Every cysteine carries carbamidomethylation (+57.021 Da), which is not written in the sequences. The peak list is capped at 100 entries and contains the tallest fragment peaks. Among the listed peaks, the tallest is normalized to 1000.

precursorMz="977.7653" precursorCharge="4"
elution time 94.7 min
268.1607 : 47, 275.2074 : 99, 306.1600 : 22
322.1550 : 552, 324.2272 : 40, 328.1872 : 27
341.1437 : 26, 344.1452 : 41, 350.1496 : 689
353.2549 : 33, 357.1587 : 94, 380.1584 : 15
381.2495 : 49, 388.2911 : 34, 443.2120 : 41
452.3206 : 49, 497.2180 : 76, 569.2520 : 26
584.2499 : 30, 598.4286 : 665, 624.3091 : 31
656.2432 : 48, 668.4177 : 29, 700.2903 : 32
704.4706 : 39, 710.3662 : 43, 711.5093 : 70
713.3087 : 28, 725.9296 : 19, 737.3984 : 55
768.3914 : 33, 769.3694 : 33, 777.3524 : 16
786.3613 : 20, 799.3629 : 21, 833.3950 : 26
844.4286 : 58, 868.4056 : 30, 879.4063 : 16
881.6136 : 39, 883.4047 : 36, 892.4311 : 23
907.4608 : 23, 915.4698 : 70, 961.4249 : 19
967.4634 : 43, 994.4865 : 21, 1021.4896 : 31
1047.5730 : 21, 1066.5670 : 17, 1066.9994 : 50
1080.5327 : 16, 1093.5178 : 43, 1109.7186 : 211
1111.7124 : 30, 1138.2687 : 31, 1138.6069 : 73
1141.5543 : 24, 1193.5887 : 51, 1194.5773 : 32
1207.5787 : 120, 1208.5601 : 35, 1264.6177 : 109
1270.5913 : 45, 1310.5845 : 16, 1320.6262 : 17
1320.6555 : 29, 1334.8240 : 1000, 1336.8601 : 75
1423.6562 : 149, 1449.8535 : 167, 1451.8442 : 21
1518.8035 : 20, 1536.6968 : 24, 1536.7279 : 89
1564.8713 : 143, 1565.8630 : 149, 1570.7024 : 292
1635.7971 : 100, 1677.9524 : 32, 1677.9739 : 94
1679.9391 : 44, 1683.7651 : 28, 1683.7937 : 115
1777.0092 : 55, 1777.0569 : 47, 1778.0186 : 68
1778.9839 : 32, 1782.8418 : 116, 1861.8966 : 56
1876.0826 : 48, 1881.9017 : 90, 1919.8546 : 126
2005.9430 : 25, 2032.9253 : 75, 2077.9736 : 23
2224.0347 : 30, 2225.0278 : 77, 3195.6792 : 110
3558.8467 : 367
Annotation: y2+ (275.2074), y3+ (388.2911), y5+ (598.4286), y6+ (711.5093), y8+ (881.6136), y10+ (1109.7186), y12+ (1334.8240), y13+ (1449.8535), y14+ (1564.8713), y15+ (1677.9524), y16+ (1777.0092), y17+ (1876.0826), y34+ (3558.8467), b2+ (350.1496), b3+ (497.2180), b4+ (584.2499), b10+ (1193.5887), b11+ (1264.6177), b18+ (1919.8546), b19+ (2032.9253), a2+ (322.1550), int. LIP (324.2272), int. DIV (328.1872), int. DPQ (341.1437), int. IDD (344.1452), int. PQM (357.1587), int. PGLI (381.2495), int. VIDD (443.2120), int. PLIK (452.3206), y14+ isotope (1565.8630), y16+ isotope (1778.0186)
Call: YWFSEGGPLRAPEEGGADIVVIDDPQMPGLIPLIKK, very high
Modified residues: none | Calculated mass: 3907.0230 Da | Error: +2.3 ppm | Intensity explained: 62% | Bonds covered: 18 of 35 | Neutral mass: 3907.032 Da | Order taken from the database: Y1-W2, E5-R10, P12-D18, P25-Q26, M27-P28, G29-L30, P32-L33

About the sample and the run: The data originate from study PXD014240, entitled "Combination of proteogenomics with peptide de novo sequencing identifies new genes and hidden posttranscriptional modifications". Sample: Sordaria macrospora. Experimental condition: strain: R19027 (wild type); genotype: wild type; genome: PRJNA391581; material: mycelium; time: 7 days; medium: BMM liquid medium; method: trypsin digestion, pH 8. Digestion enzyme: trypsin.